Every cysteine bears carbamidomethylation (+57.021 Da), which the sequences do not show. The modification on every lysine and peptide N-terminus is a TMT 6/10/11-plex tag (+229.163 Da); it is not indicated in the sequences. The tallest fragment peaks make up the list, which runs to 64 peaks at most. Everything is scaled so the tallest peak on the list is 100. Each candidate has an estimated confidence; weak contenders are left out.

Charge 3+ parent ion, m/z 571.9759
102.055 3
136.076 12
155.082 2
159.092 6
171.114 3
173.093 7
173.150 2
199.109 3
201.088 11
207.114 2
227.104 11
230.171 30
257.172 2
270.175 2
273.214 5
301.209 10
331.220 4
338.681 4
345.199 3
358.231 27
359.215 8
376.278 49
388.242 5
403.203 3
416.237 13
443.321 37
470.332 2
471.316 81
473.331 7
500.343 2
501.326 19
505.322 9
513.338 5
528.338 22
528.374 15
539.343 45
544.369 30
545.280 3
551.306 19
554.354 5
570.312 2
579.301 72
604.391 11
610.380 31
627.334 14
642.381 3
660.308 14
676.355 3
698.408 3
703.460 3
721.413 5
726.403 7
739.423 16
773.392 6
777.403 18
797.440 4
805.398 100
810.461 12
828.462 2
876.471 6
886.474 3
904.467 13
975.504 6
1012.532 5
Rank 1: EGYPEVAEAYK
Estimated confidence: very strong
Modified residues: only the fixed ones
Elemental formula: C73[13C]8H122N14[15N]2O24
Precursor error: +1.8 ppm
Cleavages seen: 10 of 10
Order not shown by the fragments: none
Assignments: immonium E at 102.055, immonium Y at 136.076, internal VA at 171.114, internal AE-CO at 173.093, internal PE-CO at 199.109, internal AE at 201.088, internal PE at 227.104, intact tag at 230.171, y2++ at 270.175, a1 at 331.220, b1 at 359.215, y1 at 376.278, a2 at 388.242, b2 at 416.237, y2 at 539.343, a3 at 551.306, b3 at 579.301, y3 at 610.380, b4 at 676.355, y4-H2O at 721.413, y4 at 739.423, a5 at 777.403, b5 at 805.398, y5 at 810.461, a6 at 876.471, b6 at 904.467, b7 at 975.504

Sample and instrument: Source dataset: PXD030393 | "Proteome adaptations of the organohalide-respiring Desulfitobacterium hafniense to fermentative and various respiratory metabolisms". Organism: Desulfitobacterium hafniense DCB-2. Cleavage enzyme: trypsin. The instrument in this experiment was Orbitrap Fusion Lumos; ions were fragmented by HCD.